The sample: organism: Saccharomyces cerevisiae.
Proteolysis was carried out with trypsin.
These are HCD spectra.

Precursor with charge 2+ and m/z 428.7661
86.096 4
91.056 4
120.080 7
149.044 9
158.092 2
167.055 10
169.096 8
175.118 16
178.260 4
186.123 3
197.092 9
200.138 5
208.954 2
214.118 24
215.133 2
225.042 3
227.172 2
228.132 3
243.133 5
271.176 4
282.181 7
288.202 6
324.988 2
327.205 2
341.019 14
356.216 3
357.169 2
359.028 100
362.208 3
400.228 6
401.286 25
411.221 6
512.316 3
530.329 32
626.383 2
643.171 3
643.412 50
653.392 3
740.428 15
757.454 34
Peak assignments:
175.118 y1+
288.202 y2+
401.286 y3+
530.329 y4+
643.412 y5+
757.454 y6+
214.118 b2+
327.205 b3+
158.092 y1-NH3+
271.176 y2-NH3+
512.316 y4-H2O+
626.383 y5-NH3+
740.428 y6-NH3+
197.092 b2-NH3+
186.123 a2+
200.138 internal-NL-CO
227.172 internal-IL
228.132 internal-NL
243.133 internal-LE
356.216 internal-LEI
86.096 immonium L/I
Putative peptide: VNLEILR (0.99)
Mods: none; Chemical formula: C38H69N11O11; Monoisotopic mass: 855.5178 Da; Precursor error: -0.2 ppm; Share of listed intensity explained: 56%; Bonds covered: 6 of 6; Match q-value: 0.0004; Neutral mass: 855.518 Da